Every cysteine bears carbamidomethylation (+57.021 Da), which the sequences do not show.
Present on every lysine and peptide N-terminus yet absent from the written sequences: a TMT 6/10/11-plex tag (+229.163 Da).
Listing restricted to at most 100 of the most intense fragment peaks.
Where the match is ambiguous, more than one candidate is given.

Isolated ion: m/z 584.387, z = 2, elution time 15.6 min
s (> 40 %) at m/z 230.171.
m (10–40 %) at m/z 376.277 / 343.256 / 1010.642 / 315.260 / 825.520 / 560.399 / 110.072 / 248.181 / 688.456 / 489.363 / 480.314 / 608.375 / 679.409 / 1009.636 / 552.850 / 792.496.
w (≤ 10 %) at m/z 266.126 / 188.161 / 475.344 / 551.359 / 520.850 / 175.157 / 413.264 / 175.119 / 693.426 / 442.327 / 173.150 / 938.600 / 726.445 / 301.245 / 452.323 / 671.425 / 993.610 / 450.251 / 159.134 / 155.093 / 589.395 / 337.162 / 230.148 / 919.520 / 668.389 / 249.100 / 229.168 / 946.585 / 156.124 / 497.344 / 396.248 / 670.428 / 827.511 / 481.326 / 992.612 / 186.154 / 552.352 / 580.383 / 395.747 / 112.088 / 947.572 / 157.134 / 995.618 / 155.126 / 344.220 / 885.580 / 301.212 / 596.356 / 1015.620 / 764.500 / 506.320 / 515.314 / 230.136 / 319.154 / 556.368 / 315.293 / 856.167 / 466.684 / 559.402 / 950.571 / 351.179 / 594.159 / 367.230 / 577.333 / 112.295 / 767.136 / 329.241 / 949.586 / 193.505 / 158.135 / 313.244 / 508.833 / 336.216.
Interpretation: AHLGALK (prob. 80%); or none of these (prob. 20%)
Neutral mass: 1166.759 Da
Matched peaks: {"230.171": "tag ion", "376.277": "y1", "560.399": "y3", "110.072": "imm. H", "489.363": "y2", "608.375": "b4", "679.409": "b5", "792.496": "b6", "551.359": "b3", "580.383": "a4", "301.212": "b1", "764.500": "a6"}

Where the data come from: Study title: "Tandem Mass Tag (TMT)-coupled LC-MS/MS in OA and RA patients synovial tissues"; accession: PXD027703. Source organism: Homo sapiens. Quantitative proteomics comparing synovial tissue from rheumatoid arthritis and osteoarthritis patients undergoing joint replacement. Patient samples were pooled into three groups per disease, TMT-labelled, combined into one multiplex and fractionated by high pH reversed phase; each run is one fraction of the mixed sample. Sample conditions: run type: fraction series; material: synovial tissue; mixed groups: rheumatoid arthritis pools and osteoarthritis pools; extract: high pH reversed-phase peptide fraction. Protein cleavage by trypsin. These are HCD spectra acquired on Q Exactive.